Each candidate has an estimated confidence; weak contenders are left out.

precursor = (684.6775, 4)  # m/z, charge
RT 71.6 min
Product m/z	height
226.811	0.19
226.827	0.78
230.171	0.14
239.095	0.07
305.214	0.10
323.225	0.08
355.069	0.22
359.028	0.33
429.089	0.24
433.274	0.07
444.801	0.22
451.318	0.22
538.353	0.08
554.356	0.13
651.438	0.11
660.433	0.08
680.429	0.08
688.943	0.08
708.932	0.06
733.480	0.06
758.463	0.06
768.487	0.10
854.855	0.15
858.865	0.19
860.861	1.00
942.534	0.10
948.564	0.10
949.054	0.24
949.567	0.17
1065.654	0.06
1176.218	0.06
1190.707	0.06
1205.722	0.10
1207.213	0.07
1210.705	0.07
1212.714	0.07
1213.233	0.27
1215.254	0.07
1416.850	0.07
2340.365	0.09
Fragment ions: [(444.801, "y5++"), (680.429, "y9++"), (1416.850, "y10+ +G"), (708.932, "y10++"), (758.463, "y11++ +V"), (768.487, "y15+++"), (433.274, "b1+ +[TMTpro]-Q"), (554.356, "b4++ +LEK[TMTpro]"), (660.433, "b6++ +IV"), (688.943, "b7++ +G"), (305.214, "intact tag")]
Best candidate: [TMTpro]-QLEK[TMTpro]IVGLQTEAPLK[TMTpro]R (0.90)
Calculated monoisotopic mass: 2734.6891 Da | Mass error: -3.0 ppm | Intensity explained: 16% | Precursor neutral mass: 2734.681 Da | Residues whose order the peaks leave open: L2-K4, L8-E11, A12-R16

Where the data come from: Digestion protease: trypsin. Acquisition was done on Orbitrap Fusion Lumos.